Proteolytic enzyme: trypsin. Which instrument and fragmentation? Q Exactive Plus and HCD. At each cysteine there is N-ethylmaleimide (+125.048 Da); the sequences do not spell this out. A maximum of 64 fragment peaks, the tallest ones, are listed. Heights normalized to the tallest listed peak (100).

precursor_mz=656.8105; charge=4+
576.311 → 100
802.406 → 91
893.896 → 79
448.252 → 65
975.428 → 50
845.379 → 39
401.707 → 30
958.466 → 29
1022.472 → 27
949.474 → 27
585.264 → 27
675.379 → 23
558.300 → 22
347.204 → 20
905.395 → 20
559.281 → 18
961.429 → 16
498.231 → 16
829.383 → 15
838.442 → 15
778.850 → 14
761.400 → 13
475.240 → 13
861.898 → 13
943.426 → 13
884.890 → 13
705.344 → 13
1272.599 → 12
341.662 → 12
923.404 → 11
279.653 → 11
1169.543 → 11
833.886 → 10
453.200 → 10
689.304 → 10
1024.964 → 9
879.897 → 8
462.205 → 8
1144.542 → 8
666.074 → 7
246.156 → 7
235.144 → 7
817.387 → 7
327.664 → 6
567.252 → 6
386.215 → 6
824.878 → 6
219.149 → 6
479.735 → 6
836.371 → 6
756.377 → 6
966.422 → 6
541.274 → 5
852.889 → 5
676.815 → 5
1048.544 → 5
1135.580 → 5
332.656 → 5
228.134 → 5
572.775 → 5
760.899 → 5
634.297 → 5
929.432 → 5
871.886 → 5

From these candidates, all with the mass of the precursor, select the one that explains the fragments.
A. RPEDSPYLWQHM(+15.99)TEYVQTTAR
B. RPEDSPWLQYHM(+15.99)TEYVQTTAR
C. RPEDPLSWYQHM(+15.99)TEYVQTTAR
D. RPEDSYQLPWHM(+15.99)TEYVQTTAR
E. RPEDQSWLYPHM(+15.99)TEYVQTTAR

A
Count of matched b and y ions: 22 for A, 18 for B, 18 for C, 17 for D and 16 for E.

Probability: 99%
Assigned peaks: 246.156 (y2); 347.204 (y3); 448.252 (y4); 576.311 (y5); 675.379 (y6); 838.442 (y7); 676.815 (y11 2+); 833.886 (y13 2+); 498.231 (b4); 585.264 (b5); 341.662 (b6 2+); 845.379 (b7); 958.466 (b8); 479.735 (b8 2+); 1144.542 (b9); 572.775 (b9 2+); 1272.599 (b10); 778.850 (b12 2+); 829.383 (b13 2+); 893.896 (b14 2+); 975.428 (b15 2+); 1024.964 (b16 2+); 558.300 (y5-H2O); 559.281 (y5-NH3); 279.653 (y5-H2O 2+); 949.474 (y8-H2O); 475.240 (y8-H2O 2+); 824.878 (y13-H2O 2+); 567.252 (b5-H2O); 332.656 (b6-H2O 2+); 884.890 (b14-H2O 2+); 966.422 (b15-H2O 2+); 817.387 (a7); 228.134 (int VQ)